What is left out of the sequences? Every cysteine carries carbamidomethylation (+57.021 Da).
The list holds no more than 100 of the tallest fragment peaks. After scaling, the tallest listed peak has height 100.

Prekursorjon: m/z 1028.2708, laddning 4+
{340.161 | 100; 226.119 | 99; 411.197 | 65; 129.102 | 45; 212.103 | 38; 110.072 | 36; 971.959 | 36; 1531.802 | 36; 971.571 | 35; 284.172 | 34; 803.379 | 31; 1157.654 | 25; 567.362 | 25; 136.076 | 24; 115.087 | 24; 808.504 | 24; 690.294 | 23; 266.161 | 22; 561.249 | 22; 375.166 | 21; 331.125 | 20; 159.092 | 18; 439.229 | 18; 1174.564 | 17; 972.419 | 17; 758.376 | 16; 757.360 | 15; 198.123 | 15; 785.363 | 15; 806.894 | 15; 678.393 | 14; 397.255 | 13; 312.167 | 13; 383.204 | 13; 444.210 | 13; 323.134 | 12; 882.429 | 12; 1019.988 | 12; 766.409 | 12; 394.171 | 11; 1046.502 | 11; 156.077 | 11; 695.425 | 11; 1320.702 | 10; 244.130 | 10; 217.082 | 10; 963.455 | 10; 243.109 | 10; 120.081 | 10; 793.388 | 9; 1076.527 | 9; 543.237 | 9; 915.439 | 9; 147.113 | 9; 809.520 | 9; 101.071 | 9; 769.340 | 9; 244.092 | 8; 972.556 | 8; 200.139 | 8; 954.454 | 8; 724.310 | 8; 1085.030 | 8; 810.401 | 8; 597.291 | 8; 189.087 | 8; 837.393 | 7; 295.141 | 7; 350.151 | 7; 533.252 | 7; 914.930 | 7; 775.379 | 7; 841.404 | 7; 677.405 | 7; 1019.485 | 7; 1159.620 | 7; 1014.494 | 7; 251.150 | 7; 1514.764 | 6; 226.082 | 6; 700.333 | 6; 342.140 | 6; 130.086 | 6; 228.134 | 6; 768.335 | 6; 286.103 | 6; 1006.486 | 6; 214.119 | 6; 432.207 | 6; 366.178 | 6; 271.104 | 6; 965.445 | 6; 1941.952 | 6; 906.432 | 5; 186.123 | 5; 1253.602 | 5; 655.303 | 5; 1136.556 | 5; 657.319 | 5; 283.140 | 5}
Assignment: STDKEEIKDQPQNVSENLLPQNAPNYWYLQGLIHK
Confidence: 0.99
Elemental formula: C183H281N49O59; Explained intensity: 81%; Source protein: Interferon-induced protein with tetratricopeptide repeats 3 (IFIT3, O14879); Residues: 392-426; Order taken from the database: S1-T2, D3-K4, K8-D9, P11-Q12, S15-E16, P20-A23, P24-N25, G31-L32
Peak identities:
147.11  y1
284.17  y2
397.26  y3
567.36  y5
695.43  y6
808.50  y7
971.57  y8
1157.65  y9
1320.70  y10
1531.80  y12
766.41  y12++
189.09  b2
432.21  b4
561.25  b5
690.29  b6
803.38  b7
1046.50  b9
1174.56  b10
700.33  b12++
757.36  b13++
806.89  b14++
914.93  b16++
971.96  b17++
1085.03  b19++
129.10  y1-H2O
130.09  y1-NH3
266.16  y2-H2O
678.39  y6-NH3
1514.76  y12-NH3
286.10  b3-H2O
543.24  b5-H2O
785.36  b7-H2O
1253.60  b11-H2O
841.40  b15-H2O++
906.43  b16-NH3++
963.46  b17-NH3++
1019.49  b18-H2O++
1019.99  b18-NH3++
1076.53  b19-NH3++
775.38  a7
186.12  int. NV-CO
198.12  int. QP-CO
200.14  int. NL-CO
212.10  int. PN
214.12  int. NV
217.08  int. TD
226.12  int. QP
228.13  int. NL
243.11  int. QN
244.09  int. DQ
244.13  int. DK
251.15  int. IH
283.14  int. NAP
331.13  int. SEN
340.16  int. PQN
350.15  int. YW
375.17  int. PNY
411.20  int. PQNA
439.23  int. PQNV
444.21  int. SENL
655.30  int. PQNVSE
724.31  int. PNYWY
837.39  int. PNYWYL
101.07  Imm-Q
110.07  Imm-H
136.08  Imm-Y
159.09  Imm-W
915.44  b16++ M+1

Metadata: Source organism: Homo sapiens. Experimental condition: material: peripheral blood mononuclear cells; treatment: inflammatory stimulation; extract: cytoplasmic protein fraction; method: Q Exactive, shotgun LC-MS/MS. Protein digestion was performed with trypsin. Fragmentation: HCD.